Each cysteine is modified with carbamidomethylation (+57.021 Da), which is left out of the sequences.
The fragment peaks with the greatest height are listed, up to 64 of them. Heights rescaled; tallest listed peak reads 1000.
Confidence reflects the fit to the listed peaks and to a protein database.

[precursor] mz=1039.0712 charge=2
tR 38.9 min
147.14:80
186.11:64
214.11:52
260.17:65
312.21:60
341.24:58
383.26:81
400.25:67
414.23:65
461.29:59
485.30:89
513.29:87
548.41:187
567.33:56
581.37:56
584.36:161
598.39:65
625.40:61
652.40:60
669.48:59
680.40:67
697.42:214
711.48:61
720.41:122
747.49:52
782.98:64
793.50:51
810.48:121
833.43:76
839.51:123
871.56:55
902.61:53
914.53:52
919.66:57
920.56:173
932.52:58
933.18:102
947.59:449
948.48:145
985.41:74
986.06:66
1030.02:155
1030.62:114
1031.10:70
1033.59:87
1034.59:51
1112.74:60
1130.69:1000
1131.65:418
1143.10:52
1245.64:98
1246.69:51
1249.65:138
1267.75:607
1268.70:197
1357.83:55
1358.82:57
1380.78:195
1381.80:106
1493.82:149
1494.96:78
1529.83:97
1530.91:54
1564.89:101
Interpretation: VNADLALLHPLSIGDSSNLK (99%)
Modifications: none; Elemental formula: C91H153N25O30; Monoisotopic mass: 2076.1215 Da; Precursor error: +3.0 ppm; Intensity explained: 85%; Bonds covered: 15 of 19; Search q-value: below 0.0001; Source protein: 2-alkenal reductase (Nmar_0594, A9A361); Stretches of unproven order: V1-N2, A3-D4, G14-D15, S17-N18
Explained peaks:
147.14:80 y1
186.11:64 a2
214.11:52 b2
260.17:65 y2
312.21:60 ?
341.24:58 ?
383.26:81 b4-NH3
400.25:67 b4
414.23:65 ?
461.29:59 y4
485.30:89 a5
513.29:87 b5
548.41:187 y5
567.33:56 b6-NH3
581.37:56 ?
584.36:161 b6
598.39:65 ?
625.40:61 y12-H2O^2+
652.40:60 ?
669.48:59 a7
680.40:67 b7-NH3
697.42:214 b7
711.48:61 ?
720.41:122 y7
747.49:52 y14^2+
782.98:64 y15^2+
793.50:51 b8-NH3
810.48:121 b8
833.43:76 y8
839.51:123 y16^2+
871.56:55 ?
902.61:53 y9-H2O
914.53:52 ?
919.66:57 a9
920.56:173 y9
932.52:58 y18^2+
933.18:102 ?
947.59:449 b9
948.48:145 b9 iso1
985.41:74 ?
986.06:66 ?
1030.02:155 p-H2O^2+
1030.62:114 ?
1031.10:70 ?
1033.59:87 y10
1034.59:51 y10 iso1
1112.74:60 y11-H2O
1130.69:1000 y11
1131.65:418 y11 iso1
1143.10:52 ?
1245.64:98 ?
1246.69:51 ?
1249.65:138 y12-H2O
1267.75:607 y12
1268.70:197 y12 iso1
1357.83:55 b13
1358.82:57 b13 iso1
1380.78:195 y13
1381.80:106 y13 iso1
1493.82:149 y14
1494.96:78 y14 iso1
1529.83:97 b15
1530.91:54 b15 iso1
1564.89:101 y15

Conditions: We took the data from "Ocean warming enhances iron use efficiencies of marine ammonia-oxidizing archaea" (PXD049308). Organism of origin: Nitrosopumilus maritimus SCM1. Sample conditions: strain: SCM1; material: whole cells; medium: trace metal clean medium with 1 mM ammonia. The digest was prepared with trypsin. The data come from Orbitrap Fusion. Fragment tolerance: 0.5 m/z.